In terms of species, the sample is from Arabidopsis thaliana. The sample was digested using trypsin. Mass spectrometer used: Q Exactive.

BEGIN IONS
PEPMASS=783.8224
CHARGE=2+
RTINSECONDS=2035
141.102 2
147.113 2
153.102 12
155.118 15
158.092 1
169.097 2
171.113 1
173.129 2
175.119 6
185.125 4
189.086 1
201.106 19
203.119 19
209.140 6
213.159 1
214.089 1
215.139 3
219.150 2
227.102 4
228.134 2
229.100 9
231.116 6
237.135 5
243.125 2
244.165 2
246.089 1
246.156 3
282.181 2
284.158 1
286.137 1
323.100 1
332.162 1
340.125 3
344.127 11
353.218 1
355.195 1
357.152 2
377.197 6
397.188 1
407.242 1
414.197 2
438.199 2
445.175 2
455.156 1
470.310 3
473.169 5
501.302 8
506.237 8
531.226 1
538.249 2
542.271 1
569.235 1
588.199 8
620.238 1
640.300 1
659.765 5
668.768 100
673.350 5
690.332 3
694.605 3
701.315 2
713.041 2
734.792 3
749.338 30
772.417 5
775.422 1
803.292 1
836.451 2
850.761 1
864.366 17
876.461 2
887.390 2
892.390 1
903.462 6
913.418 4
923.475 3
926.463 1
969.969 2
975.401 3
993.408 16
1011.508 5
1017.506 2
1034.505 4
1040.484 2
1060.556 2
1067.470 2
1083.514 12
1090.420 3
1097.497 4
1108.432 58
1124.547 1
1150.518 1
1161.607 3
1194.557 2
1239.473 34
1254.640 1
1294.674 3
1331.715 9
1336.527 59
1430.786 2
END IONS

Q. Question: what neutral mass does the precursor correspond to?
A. 1565.630 Da, the result of (m/z minus 1.00728) times 2.

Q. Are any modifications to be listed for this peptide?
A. No.

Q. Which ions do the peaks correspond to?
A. 158.092 = y1-NH3, 175.119 = y1, 201.106 = internal MP-CO, 203.119 = a2, 229.100 = internal MP, 231.116 = b2, 246.156 = y2, 344.127 = internal PMD, 377.197 = y3, 473.169 = internal PMDE, 506.237 = y4, 588.199 = internal PMDED, 620.238 = y10++, 659.765 = y11-H2O++, 668.768 = y11++, 749.338 = y6, 864.366 = y7, 975.401 = y8-H2O, 993.408 = y8, 1090.420 = y9-H2O, 1108.432 = y9, 1239.473 = y10, 1336.527 = y11

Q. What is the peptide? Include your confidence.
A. VMPMDEDGWEMAR
Probability correct: 0.99
Alternatives: -